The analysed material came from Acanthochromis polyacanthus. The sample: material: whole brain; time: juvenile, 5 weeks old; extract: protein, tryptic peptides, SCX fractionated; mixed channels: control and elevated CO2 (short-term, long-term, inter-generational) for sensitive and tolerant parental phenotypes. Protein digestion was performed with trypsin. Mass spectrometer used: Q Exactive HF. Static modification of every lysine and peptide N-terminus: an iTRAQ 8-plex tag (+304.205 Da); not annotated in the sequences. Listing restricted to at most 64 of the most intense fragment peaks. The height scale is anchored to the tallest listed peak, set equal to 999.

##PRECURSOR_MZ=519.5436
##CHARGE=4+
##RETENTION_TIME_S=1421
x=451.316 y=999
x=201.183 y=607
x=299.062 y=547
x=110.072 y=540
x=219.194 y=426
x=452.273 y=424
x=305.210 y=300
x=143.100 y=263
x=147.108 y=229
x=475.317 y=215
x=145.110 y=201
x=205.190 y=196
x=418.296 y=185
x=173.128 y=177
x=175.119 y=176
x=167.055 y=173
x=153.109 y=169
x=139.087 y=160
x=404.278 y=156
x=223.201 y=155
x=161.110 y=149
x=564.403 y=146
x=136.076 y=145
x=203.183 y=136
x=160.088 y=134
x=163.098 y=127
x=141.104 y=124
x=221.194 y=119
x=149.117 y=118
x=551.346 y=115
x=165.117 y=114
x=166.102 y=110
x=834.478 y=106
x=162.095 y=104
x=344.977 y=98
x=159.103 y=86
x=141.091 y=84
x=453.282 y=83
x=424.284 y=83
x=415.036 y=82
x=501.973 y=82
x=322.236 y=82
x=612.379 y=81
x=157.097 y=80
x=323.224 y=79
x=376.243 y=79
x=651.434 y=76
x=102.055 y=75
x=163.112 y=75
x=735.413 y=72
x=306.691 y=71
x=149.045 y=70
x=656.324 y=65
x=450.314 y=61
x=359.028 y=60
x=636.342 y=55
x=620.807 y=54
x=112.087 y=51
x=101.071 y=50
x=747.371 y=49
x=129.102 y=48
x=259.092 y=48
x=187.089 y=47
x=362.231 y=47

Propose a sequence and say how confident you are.
FVSESDRDALSLK 0.99

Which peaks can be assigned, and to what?
102.055  imm. E
112.087  imm. R-NH3
305.210  tag ion
424.284  a1+
451.316  y1+
452.273  b1+
551.346  b2+
564.403  y2+
620.807  b8++
651.434  y3+
656.324  b9++
747.371  b11-H2O++

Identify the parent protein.
Heat shock protein 4b (A0A3Q1GC59), residues 643 to 655.